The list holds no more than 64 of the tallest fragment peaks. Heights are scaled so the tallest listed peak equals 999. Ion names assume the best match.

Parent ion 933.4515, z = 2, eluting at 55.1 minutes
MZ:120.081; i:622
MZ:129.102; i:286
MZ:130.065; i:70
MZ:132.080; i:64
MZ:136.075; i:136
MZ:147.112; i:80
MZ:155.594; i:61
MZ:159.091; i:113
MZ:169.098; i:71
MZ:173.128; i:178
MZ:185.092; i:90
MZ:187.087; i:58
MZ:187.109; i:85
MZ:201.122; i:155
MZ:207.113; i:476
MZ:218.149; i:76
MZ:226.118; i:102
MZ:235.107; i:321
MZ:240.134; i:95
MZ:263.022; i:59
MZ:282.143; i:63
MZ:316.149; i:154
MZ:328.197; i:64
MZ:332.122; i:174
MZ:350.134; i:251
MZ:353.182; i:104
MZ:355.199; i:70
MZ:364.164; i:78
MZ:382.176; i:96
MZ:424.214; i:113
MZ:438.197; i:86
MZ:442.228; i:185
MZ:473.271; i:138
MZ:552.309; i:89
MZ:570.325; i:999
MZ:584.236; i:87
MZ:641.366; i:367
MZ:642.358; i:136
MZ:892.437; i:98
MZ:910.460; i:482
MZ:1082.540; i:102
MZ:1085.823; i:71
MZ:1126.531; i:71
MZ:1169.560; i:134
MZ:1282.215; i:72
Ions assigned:
mz,ion
147.112,y1
218.149,y2
473.271,y5
570.325,y6
641.366,y7
910.460,y10
1082.540,y12
1169.560,y13
235.107,b2
382.176,b3
584.236,b5
129.102,y1-H2O
201.122,y2-NH3
552.309,y6-H2O
892.437,y10-H2O
364.164,b3-H2O
207.113,a2
169.098,int. AP
185.092,int. PS
282.143,int. PPS
316.149,int. SDI
332.122,int. FSD-H2O
350.134,int. FSD
353.182,int. APPS
424.214,int. PPSAA
438.197,int. PGDAP
120.081,imm(F)
Proposed peptides:
* SFFSDISATPGDAPPSAAK (0.99)
Mods: none; Calculated monoisotopic mass: 1864.8843 Da; Explained intensity: 77%; Bond coverage: 11 of 18; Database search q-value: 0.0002; Precursor neutral mass: 1864.888 Da; Residues whose order the peaks leave open: S1-F2, S4-D5, A8-T9, P10-D12, P15-A17

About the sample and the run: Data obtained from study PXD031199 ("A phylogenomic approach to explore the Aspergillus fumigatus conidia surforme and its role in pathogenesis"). Conditions of this sample: material: conidial surface peptides (trypsin shaving); medium: potato dextrose agar. Cleaved with trypsin. Acquisition instrument: Q Exactive HF.